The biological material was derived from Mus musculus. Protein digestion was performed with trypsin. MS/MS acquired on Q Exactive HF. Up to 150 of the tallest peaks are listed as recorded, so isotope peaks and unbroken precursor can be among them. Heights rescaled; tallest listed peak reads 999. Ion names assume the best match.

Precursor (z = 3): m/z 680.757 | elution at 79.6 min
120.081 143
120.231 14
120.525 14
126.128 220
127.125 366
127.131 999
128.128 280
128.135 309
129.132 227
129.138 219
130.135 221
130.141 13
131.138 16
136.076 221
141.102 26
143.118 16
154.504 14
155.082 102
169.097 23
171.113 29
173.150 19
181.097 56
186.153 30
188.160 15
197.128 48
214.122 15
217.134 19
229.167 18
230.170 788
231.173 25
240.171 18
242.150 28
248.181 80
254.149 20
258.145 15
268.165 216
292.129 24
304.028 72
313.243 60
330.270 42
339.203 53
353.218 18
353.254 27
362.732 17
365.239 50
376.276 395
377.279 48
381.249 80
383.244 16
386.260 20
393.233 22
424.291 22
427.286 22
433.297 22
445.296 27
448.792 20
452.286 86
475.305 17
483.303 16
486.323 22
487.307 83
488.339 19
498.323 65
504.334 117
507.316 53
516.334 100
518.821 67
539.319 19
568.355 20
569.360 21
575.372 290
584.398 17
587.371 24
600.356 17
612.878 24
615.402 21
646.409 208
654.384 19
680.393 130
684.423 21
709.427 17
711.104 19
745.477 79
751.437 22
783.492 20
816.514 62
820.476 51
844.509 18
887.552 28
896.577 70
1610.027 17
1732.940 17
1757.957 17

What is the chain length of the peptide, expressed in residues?
Length: 17 residues.

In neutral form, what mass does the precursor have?
Multiplying (m/z − 1.00728) by 3 gives a neutral mass of 2039.249 Da.

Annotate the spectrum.
reporter: 126.128
reporter: 127.125
reporter: 127.131
reporter: 128.128
reporter: 128.135
reporter: 129.132
reporter: 129.138
reporter: 130.135
reporter: 130.141
reporter: 131.138
tag ion: 230.170
tag ion 13C: 231.173
internal-VAA: 242.150
internal-ASV: 258.145
internal-PGL: 268.165
y(1): 376.276
y(1) 13C: 377.279
internal-PGLL: 381.249
b(6)-H2O(2+): 383.244
b(7)(2+): 448.792
internal-PGLLA: 452.286
b(8)-H2O(2+): 475.305
y(2)-H2O: 486.323
y(2)-NH3: 487.307
a(3): 488.339
b(3)-H2O: 498.323
y(2): 504.334
b(3): 516.334
b(9)-H2O(2+): 518.821
internal-PGLLAS: 539.319
b(10)-H2O(2+): 568.355
y(3): 575.372
b(11)(2+): 612.878
y(4): 646.409
y(5): 745.477
b(6): 783.492
y(6): 816.514
y(7): 887.552
b(7): 896.577

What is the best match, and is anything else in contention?
* ASK[TMT6plex]PGLLASVAAVAAQK[TMT6plex] (99%)

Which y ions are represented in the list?
y1, y2, y3, y4, y5, y6 and y7.

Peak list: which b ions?
b3, b6, b7 and b11.

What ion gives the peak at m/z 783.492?
The peak at m/z 783.492 belongs to b(6), i.e. the first 6 residues (ASKPGL), charge 1+.

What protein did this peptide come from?
Aldehyde oxidase 3 (Aox3, G3X982), residues 807 to 823.